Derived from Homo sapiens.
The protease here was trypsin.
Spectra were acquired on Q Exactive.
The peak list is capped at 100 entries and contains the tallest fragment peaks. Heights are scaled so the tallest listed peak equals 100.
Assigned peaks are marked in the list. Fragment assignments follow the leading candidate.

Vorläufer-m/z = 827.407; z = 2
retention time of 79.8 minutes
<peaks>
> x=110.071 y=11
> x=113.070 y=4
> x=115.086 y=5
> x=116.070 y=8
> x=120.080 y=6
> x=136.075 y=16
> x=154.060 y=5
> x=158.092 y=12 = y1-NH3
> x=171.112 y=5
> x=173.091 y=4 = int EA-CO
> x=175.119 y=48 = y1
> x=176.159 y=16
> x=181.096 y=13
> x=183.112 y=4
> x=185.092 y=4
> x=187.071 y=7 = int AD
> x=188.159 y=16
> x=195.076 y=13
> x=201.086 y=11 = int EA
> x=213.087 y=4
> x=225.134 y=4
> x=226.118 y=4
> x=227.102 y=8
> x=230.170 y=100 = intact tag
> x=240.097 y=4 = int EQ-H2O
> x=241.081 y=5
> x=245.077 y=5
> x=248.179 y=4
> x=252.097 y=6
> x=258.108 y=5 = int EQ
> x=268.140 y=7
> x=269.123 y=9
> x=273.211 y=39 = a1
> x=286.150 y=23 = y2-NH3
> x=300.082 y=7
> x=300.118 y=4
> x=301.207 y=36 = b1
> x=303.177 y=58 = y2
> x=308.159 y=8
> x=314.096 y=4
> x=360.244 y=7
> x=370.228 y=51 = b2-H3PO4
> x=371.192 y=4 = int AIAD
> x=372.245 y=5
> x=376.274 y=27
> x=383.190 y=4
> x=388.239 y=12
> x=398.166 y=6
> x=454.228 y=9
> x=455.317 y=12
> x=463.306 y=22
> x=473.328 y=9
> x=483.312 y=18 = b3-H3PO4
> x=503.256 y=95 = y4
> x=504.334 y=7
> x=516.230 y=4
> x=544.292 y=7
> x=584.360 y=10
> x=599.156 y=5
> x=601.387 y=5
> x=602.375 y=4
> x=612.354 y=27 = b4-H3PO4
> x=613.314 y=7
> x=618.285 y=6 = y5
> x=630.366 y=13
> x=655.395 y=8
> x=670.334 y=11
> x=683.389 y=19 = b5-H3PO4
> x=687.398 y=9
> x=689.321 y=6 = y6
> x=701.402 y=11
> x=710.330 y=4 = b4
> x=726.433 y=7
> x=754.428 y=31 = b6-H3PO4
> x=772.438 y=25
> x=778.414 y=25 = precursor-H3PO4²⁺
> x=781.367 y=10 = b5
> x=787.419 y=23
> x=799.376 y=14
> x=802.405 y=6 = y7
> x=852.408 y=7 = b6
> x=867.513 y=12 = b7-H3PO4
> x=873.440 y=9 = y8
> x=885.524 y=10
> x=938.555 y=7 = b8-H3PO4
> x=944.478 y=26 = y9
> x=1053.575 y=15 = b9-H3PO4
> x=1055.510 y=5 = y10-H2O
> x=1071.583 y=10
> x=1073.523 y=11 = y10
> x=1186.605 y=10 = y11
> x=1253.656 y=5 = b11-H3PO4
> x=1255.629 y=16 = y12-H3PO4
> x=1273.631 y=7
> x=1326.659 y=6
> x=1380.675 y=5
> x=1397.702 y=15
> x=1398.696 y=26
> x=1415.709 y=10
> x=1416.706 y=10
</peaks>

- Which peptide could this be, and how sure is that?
  1. [TMT6plex]-AS[Phospho]LEAAIADAEQR [confident, 99%]

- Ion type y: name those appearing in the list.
  y1, y2, y4, y5, y6, y7, y8, y9, y10 and y11.

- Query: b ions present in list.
  b1, b4, b5 and b6.

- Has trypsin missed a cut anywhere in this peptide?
  None.

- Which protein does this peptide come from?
  Keratin, type II cytoskeletal 8 (KRT8, P05787), residues 329 to 341.